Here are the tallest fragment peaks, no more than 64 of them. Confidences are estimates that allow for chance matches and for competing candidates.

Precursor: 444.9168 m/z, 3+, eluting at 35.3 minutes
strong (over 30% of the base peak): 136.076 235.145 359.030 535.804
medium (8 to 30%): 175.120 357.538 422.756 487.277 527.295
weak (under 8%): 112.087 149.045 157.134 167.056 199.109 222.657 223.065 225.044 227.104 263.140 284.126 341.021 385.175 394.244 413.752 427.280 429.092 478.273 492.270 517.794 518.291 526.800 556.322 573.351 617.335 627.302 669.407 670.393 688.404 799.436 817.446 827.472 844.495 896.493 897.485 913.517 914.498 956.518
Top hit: VYPEGTLELRR
Match probability: 99%
Alternatives: -
Elemental formula: C59H97N17O18
Theoretical neutral mass: 1331.7197 Da
Matched intensity: 81%
Backbone bonds with an ion: 8 of 10
Species: Homo sapiens
Observed mass: 1331.729 Da
Annotated peaks: y9^2+ = 535.80 | Y immonium = 136.08 | a2 = 235.15 | y9^3+ = 357.54 | y7^2+ = 422.76 | y8^2+ = 487.28 | y1 = 175.12 | y9-NH3^2+ = 527.30 | int(PE-CO) = 199.11 | y3^2+ = 222.66 | b2 = 263.14 | y10^2+ = 617.34 | y9-H2O^2+ = 526.80 | int(PE) = 227.10 | y7-NH3 = 827.47 | y8-H2O^2+ = 478.27 | y8-NH3 = 956.52 | y4-NH3 = 556.32 | y3-NH3 = 427.28 | int(PEG) = 284.13 | int(PEGT) = 385.18 | y5-NH3 = 669.41 | y6^2+ = 394.24 | y4 = 573.35 | R-NH3 immonium = 112.09 | int(PEGTLE) = 627.30 | y7-H2O^2+ = 413.75

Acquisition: Species sampled: Homo sapiens. enzyme=trypsin. Fragmentation method: HCD.